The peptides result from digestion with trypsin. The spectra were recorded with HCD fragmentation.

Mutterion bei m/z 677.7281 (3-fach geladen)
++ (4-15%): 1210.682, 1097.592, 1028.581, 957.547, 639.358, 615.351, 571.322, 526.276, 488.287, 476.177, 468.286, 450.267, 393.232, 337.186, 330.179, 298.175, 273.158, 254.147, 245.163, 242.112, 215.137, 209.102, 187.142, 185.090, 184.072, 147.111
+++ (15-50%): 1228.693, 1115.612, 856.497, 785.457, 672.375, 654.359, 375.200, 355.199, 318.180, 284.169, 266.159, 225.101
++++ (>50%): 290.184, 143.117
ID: (+57.02)-LFGLTTILSATALGFLAHK
Estimated probability: 75%
Measured neutral mass: 2030.162 Da
Fragment assignments:
a1: 143.117
y1: 147.111
int. LT-CO: 187.142
int. AH: 209.102
int. LT: 215.137
y2-H2O: 266.159
y2: 284.169
a2: 290.184
b2: 318.180
y3: 355.199
b3: 375.200
y7^2: 393.232
y4: 468.286
b4: 488.287
b5-H2O: 571.322
y5: 615.351
y6: 672.375
y7: 785.457
y8: 856.497
y9: 957.547
y10: 1028.581
y11-H2O: 1097.592
y11: 1115.612
y12-H2O: 1210.682
y12: 1228.693